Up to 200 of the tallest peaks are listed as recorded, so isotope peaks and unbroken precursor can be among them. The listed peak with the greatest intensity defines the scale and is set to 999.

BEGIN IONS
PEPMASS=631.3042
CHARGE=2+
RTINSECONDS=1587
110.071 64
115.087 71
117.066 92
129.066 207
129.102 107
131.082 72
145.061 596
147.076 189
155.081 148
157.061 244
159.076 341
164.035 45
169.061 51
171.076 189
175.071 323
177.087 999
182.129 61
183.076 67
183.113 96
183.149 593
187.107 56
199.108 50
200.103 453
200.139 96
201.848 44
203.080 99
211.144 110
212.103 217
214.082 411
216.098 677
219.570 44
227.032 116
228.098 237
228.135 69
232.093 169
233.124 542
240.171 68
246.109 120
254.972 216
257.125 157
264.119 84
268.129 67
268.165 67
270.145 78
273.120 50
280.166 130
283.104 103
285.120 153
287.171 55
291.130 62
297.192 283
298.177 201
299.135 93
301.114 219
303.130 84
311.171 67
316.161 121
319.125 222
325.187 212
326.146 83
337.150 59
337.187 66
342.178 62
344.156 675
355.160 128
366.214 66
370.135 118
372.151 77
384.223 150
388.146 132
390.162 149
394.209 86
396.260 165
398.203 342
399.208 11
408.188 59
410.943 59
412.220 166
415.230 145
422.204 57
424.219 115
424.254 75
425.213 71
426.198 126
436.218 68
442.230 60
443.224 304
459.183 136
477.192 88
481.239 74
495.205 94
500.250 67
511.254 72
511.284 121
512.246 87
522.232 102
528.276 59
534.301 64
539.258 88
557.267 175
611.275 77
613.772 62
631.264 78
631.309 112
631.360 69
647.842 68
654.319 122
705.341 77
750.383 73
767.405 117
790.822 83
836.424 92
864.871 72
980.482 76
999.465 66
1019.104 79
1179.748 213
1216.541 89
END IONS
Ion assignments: 117.066 (a2) | 145.061 (b2) | 159.076 (y2-H2O) | 177.087 (y2) | 212.103 (int. GGP) | 214.082 (int. SSG-H2O) | 216.098 (b3) | 232.093 (int. SSG) | 246.109 (y3-H2O) | 257.125 (int. GAQ) | 264.119 (y3) | 268.165 (int. GPI) | 280.166 (int. PIS-H2O) | 298.177 (int. PIS) | 303.130 (y4-H2O) | 311.171 (int. VGGP) | 316.161 (a4) | 319.125 (int. SSGS) | 325.187 (int. GGPI) | 326.146 (b4-H2O) | 342.178 (int. QVGG) | 344.156 (b4) | 390.162 (y5-H2O) | 415.230 (a5) | 425.213 (b5-H2O) | 426.198 (b5-NH3) | 442.230 (int. PISSG) | 443.224 (b5) | 477.192 (y6-H2O) | 495.205 (y6) | 500.250 (b6) | 539.258 (b7-H2O) | 557.267 (b7) | 631.309 (p++) | 654.319 (b8) | 705.341 (y8) | 750.383 (b9-NH3) | 767.405 (b9) | 836.424 (b10-H2O) | 980.482 (b12-H2O)
Shortlist:
1) SGAQVGGPISSGSSA: 99%
Molecular formula: C50H84N16O22; Mass error: -0.6 ppm; Bonds covered: 10 of 14; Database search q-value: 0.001; From protein: Prelamin-A/C (LMNA, P02545); Species: Homo sapiens; Measured neutral mass: 1260.594 Da; Order taken from the database: S1-G2, S10-G12, S14-A15

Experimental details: Sample: Homo sapiens. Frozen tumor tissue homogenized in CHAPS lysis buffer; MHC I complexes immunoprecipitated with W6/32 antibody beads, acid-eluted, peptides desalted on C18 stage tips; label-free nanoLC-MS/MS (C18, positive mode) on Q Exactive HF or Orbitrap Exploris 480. Sample conditions: material: lung tumor tissue; clinical group: non-small cell lung carcinoma; extract: MHC class I immunoprecipitation (W6/32), eluted peptides. Prep note: protease digestion skipped.